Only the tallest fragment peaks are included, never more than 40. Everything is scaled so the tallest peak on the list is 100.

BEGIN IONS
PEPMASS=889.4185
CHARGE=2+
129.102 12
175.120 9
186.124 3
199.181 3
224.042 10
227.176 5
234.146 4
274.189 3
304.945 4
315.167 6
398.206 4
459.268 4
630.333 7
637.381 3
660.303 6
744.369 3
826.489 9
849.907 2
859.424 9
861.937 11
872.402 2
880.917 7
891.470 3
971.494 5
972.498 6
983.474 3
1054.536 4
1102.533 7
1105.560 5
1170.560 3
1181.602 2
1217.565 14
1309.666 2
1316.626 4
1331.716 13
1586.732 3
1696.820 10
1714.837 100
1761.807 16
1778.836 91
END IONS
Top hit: KGEM[Oxidation]VDMINNGNGQVR (very strong)
Mods: oxidation on M4
Calculated mass: 1776.8247 Da
Matched intensity: 20%
Bond coverage: 11 of 15
Protein: Large ribosomal subunit assembly factor BipA (bipA, O07631)
Protein positions: 425-440
Organism: Bacillus subtilis
Neutral mass: 1776.822 Da
Fragment assignments: 175.120 [y1]; 186.124 [b2]; 274.189 [y2]; 315.167 [b3]; 398.206 [b4-CH4SO]; 459.268 [y4]; 630.333 [y6]; 744.369 [y7]; 880.917 [p-NH3^2]; 971.494 [y9]; 972.498 [y9 isotope]; 1102.533 [y10]; 1217.565 [y11]; 1316.626 [y12]

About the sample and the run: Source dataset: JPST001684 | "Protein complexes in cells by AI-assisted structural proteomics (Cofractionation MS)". Sample from Bacillus subtilis subsp. subtilis str. 168. Experimental condition: strain: 168. Protein digestion was performed with trypsin. For these measurements the instrument was Q Exactive.